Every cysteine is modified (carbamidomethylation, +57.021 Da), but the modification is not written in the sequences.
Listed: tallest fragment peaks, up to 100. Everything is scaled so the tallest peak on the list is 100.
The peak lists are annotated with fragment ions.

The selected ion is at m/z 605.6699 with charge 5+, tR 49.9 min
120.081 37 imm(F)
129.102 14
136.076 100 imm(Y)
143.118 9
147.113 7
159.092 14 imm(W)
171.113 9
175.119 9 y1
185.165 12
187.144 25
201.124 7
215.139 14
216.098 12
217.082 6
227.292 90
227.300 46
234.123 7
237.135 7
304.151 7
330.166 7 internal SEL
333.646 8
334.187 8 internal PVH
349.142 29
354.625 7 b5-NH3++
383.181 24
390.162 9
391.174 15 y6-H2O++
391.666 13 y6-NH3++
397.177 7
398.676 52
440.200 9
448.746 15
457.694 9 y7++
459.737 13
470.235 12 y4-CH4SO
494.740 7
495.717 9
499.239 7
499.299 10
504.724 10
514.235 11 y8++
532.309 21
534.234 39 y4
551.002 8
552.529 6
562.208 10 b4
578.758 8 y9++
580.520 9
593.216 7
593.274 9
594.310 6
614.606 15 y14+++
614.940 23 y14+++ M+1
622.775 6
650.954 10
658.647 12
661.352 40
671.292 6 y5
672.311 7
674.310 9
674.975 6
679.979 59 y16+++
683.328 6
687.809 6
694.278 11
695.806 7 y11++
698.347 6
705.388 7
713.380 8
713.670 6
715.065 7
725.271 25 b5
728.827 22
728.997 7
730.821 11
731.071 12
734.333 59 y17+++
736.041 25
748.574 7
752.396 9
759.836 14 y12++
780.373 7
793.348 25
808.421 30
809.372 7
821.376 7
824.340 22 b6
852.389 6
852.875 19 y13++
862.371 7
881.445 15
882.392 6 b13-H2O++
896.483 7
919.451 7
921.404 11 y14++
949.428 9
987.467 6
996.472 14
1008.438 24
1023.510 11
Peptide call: NYHM[Oxidation]YVYPVHWQFSELDQHPM[Oxidation]DR
How sure: 99%
Mods: oxidation on M4 and oxidation on M21
Elemental formula: C137H186N36O39S2
Mass error: +0.4 ppm
Measured neutral mass: 3023.313 Da
Residues the ladder does not order: N1-M4, P8-V9, F13-S14, D17-Q18, P20-D22
Apparently also in the isolation window: DSGRDYVSQFEGSALGK, 3+, precursor 605.96. Ions: y1 147.11, y6 532.31, y7 661.35, b6 694.28, b7 793.35, y8 808.42, b9 1008.44, y10 1023.51

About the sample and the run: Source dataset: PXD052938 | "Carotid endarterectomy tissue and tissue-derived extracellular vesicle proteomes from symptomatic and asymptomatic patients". The sample under study is from Homo sapiens. The digest was prepared with trypsin. Setup: Orbitrap Exploris 480, HCD.